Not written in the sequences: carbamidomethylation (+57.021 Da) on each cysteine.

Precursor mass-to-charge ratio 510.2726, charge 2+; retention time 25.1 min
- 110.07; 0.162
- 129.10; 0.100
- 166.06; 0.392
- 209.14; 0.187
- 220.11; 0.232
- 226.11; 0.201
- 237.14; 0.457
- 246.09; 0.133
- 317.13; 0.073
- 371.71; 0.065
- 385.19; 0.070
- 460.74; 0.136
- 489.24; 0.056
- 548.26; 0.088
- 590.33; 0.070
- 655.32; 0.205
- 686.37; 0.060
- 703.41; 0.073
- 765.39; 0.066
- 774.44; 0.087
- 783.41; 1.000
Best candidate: MNALNASK(+43.01)K, probability 40% or another sequence or form, probability 60%
Ion assignments: 129.10 -> y1-H2O; 246.09 -> b2; 317.13 -> b3; 590.33 -> y5; 703.41 -> y6; 774.44 -> y7

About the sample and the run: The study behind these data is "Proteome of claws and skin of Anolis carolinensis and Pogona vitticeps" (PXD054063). Organisms in this study: Anolis carolinensis and Pogona vitticeps. Recorded for this sample: material: back skin. Digest: trypsin. Which instrument and fragmentation? Orbitrap Exploris 480 and HCD.